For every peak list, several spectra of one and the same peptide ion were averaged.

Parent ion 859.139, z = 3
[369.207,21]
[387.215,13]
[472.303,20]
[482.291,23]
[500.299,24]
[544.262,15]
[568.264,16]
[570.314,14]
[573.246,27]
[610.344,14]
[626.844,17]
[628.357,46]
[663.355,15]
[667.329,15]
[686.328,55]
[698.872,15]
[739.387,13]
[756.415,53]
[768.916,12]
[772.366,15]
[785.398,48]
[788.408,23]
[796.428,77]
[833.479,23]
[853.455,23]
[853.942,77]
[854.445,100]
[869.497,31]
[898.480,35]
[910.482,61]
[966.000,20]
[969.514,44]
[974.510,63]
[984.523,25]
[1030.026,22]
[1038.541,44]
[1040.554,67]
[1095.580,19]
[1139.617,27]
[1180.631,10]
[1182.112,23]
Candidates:
1. VLSSLQQIDPVAGQVAALVLC[Carbamidomethyl]HTR | 0.99
PTMs: carbamidomethylation on C21; Formula: C112H191N33O34S; Theoretical neutral mass: 2574.3952 Da; Intensity explained: 88%; Bonds covered: 15 of 23
Annotated peaks:
369.207,b4-H2O
387.215,b4
472.303,a5
482.291,b5-H2O
500.299,b5
570.314,y10 2+
573.246,y4
610.344,b6-H2O
628.357,b6
686.328,y5
739.387,b7-NH3
756.415,b7
785.398,y6
788.408,y22 3+
796.428,y15 2+
853.455,precursor-NH3 3+
853.942,y16 2+
854.445,y16 2+ isotope
869.497,b8
898.480,y7
910.482,y17 2+
966.000,y18-NH3 2+
969.514,y8
974.510,y18 2+
984.523,b9
1030.026,y19-NH3 2+
1038.541,y19 2+
1040.554,y9
1139.617,y10
1180.631,b11
1182.112,y22 2+

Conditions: The sample originates from Zea mays. The technique used to fragment the peptides was CID.